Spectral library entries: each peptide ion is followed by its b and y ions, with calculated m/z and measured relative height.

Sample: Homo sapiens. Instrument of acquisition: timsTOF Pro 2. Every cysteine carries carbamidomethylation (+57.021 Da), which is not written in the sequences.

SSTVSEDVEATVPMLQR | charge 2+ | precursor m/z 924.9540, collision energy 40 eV
375.187 (66) <b4>
416.262 (11) <y3>
462.219 (70) <b5>
547.302 (42) <y4>
644.355 (100) <y5>
706.289 (23) <b7>
743.423 (27) <y6>
805.357 (53) <b8>
844.471 (36) <y7>
915.508 (34) <y8>
1044.551 (55) <y9>
1143.619 (33) <y10>
1205.553 (25) <b12>
1258.646 (11) <y11>
1387.689 (12) <y12>
1474.721 (23) <y13>

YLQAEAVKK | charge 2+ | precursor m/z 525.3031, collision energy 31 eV
277.155 (9) <b2>
374.276 (48) <y3>
405.213 (27) <b3>
445.313 (56) <y4>
574.356 (10) <y5>
645.393 (36) <y6>
773.452 (100) <y7>
886.536 (9) <y8>

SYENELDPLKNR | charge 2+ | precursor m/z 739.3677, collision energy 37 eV
251.103 (43) <b2>
289.162 (33) <y2>
380.145 (19) <b3>
417.257 (8) <y3>
494.188 (60) <b4>
623.231 (33) <b5>
627.394 (100) <y5>
742.421 (8) <y6>
851.342 (8) <b7>
855.505 (65) <y7>
948.395 (9) <b8>
984.547 (7) <y8>
1098.590 (25) <y9>
1227.633 (44) <y10>

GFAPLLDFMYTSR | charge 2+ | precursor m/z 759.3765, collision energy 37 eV
262.151 (90) <y2>
276.134 (58) <b3>
363.199 (78) <y3>
486.271 (43) <b5>
526.262 (45) <y4>
599.355 (11) <b6>
657.302 (57) <y5>
804.371 (51) <y6>
919.398 (68) <y7>
1032.482 (100) <y8>
1145.566 (51) <y9>
1242.619 (94) <y10>
1313.656 (10) <y11>

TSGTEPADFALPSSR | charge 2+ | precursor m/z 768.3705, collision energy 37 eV
262.151 (22) <y2>
347.156 (13) <b4>
349.183 (23) <y3>
446.236 (100) <y4>
476.199 (41) <b5>
559.320 (14) <y5>
573.251 (6) <b6>
630.357 (27) <y6>
759.316 (37) <b8>
777.425 (18) <y7>
892.452 (21) <y8>
963.489 (14) <y9>
977.421 (6) <b10>
1060.542 (58) <y10>
1090.505 (26) <b11>
1189.585 (14) <y11>
1347.654 (14) <y13>
1434.686 (11) <y14>